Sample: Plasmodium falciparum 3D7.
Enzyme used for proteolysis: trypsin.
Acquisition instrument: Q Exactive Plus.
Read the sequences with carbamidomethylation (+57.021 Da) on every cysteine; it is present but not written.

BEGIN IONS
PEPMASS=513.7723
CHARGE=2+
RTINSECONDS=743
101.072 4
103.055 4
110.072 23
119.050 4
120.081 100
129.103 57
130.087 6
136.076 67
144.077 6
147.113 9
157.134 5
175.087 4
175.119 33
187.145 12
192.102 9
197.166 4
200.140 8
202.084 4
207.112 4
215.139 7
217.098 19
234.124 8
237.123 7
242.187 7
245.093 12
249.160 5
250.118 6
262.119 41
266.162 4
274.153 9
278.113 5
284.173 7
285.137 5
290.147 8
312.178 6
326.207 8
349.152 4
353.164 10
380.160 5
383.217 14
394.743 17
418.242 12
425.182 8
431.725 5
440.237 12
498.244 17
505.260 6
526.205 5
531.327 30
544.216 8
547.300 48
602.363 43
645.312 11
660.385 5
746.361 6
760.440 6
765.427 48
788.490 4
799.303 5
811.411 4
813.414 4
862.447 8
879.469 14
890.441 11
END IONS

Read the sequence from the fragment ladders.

Neutral precursor mass: 1025.530 Da, from m/z 513.7723 at charge 2+.

The y series goes from the C-terminus, and its starting value is water plus a proton (19.018):
y1 175.119: +156.101 = R
y2 290.147: +115.028 = D
y3 418.242: +128.095 = K
y4 531.327: +113.085 = L/I
y5 602.363: +71.036 = A
y6 765.427: +163.064 = Y
y7 879.469: +114.042 = N
Subtracting the last y ion from MH+: 147.07 = F

Reading the b ions from the N-terminus, with a proton (1.007) as the start:
b2 262.119: +261.112 = a gap (could be F + N, in either order)
b3 425.182: +163.063 = Y

Match: FNYALKDR, calculated mass 1025.529 Da. The steps do not tell L from I, so the letters chosen there are not shown by the ladders.

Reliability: near certain, 99%
Ion assignments:
- immonium F, 120.08
- immonium Y, 136.08
- y1, 175.12
- a2, 234.12
- internal-LK, 242.19
- b2-NH3, 245.09
- internal-NY-CO, 250.12
- b2, 262.12
- internal-NY, 278.11
- y2, 290.15
- internal-NYA, 349.15
- y6(2+), 383.22
- y3, 418.24
- b3, 425.18
- y7-NH3(2+), 431.73
- y7(2+), 440.24
- precursor-NH3(2+), 505.26
- y4, 531.33
- y5, 602.36
- y6, 765.43
- y7-NH3, 862.45
- y7, 879.47